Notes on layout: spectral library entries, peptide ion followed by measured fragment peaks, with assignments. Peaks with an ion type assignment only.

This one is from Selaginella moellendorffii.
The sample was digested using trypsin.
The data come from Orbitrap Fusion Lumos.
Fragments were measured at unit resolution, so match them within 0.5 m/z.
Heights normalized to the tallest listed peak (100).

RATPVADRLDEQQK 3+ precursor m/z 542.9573
385.3 8 y3-H2O
434.5 17 b8²⁺
459.0 30 y7²⁺
490.9 9 b9²⁺
514.4 6 y4-H2O
525.4 27 b5
526.4 12 b5 iso1
532.5 25 y4
537.0 100 parent-H2O³⁺
548.7 14 b10²⁺
613.2 50 b11²⁺
647.4 17 y5
648.6 8 y5 iso1
677.2 80 b12²⁺
711.5 19 b7
712.6 7 b7 iso1
735.9 7 y13²⁺
741.3 99 b13²⁺
849.6 7 b8-H2O
Probability: 0.99

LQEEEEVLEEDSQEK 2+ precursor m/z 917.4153
491.4 16 y4
606.4 19 y5
735.5 49 y6
758.6 11 b6
797.1 9 y13²⁺
829.6 9 a7
857.6 54 b7
858.5 10 b7 iso1
861.2 10 y14²⁺
864.6 92 y7
865.6 26 y7 iso1
959.6 11 y8-H2O
970.7 31 b8
971.8 11 b8 iso1
977.7 100 y8
978.7 37 y8 iso1
1076.9 43 y9
1077.9 11 y9 iso1
1099.7 28 b9
1100.9 15 b9 iso1
1205.8 47 y10
1228.9 14 b10
1334.9 31 y11
1343.9 10 b11
1464.0 20 y12
1465.0 10 y12 iso1
1593.1 41 y13
1594.0 24 y13 iso1
1688.0 15 b14
Probability: 0.99

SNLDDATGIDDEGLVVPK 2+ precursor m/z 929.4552
699.5 26 b7-H2O
741.6 37 y7
856.5 44 y8
869.6 47 b9-H2O
887.8 40 b9
971.8 84 y9
972.8 31 y9 iso1
1084.9 31 y10
1141.9 100 y11
1142.9 50 y11 iso1
1242.9 59 y12
1243.9 37 y12 iso1
1303.9 34 b13
1314.1 34 y13
1516.0 53 b15
1596.9 35 b16-H2O
1615.1 93 b16
1616.2 39 b16 iso1
Probability: 0.99

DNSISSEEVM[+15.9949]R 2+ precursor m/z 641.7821
299.2 11 b3-H2O
322.3 5 y2
412.3 23 b4-H2O
430.3 8 b4
499.4 4 b5-H2O
517.4 7 b5
527.5 4 y9²⁺
550.4 17 y4
633.2 90 parent-H2O²⁺
679.6 12 y5
766.6 24 y6
767.6 5 y6 iso1
835.5 6 y7-H2O
853.6 100 y7
854.5 27 y7 iso1
961.6 4 b9
966.7 14 y8
1053.8 9 y9
1054.8 5 y9 iso1
1108.8 4 b10
Probability: 0.99